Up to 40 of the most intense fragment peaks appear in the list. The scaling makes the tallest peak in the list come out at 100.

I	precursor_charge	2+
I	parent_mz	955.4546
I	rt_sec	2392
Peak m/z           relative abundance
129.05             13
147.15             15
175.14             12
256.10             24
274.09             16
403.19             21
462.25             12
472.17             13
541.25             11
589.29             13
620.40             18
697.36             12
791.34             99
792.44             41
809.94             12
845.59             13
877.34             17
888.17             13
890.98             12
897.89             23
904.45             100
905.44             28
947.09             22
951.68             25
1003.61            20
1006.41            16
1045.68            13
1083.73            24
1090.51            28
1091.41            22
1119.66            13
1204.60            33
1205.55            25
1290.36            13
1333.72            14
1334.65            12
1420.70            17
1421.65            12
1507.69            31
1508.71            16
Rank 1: SSVESSENSVLGNSADTVK, 99%
Modified residues: none
Chemical formula: C76H128N22O35
Calculated monoisotopic mass: 1908.8912 Da
Error: +1.8 ppm
Backbone bonds with an ion: 12 of 18
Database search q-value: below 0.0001
Source protein: Centrosomal protein of 97 kDa (Cep97, Q9CZ62)
Taxon: Mus musculus
Measured neutral mass: 1908.895 Da
Interpreted peaks: 904.45 (y9); 791.34 (y8); 792.44 (y8 iso1); 1204.60 (y12); 1507.69 (y15); 905.44 (y9 iso1); 1090.51 (y11); 1205.55 (y12 iso1); 256.10 (b3-H2O); 1091.41 (y11 iso1); 403.19 (b4); 1003.61 (y10); 620.40 (y6); 1420.70 (y14); 274.09 (b3); 1508.71 (y15 iso1); 1006.41 (b10); 147.15 (y1 or a2); 1333.72 (y13); 129.05 (y1-H2O); 472.17 (b5-H2O); 462.25 (y4); 1421.65 (y14 iso1); 809.94 (y16-H2O 2+); 175.14 (b2); 1334.65 (y13 iso1)

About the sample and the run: Species: Mus musculus. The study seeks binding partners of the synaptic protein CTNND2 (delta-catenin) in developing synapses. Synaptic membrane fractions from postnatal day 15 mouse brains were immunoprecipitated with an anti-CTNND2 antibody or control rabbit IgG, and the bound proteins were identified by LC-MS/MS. Experimental condition: strain: Swiss; material: brain synaptic membrane fraction; time: postnatal day 15. Proteolysis was carried out with trypsin. Recorded with HCD fragmentation (instrument: Orbitrap Fusion). Fragments were measured at unit resolution, so match them within 0.5 m/z.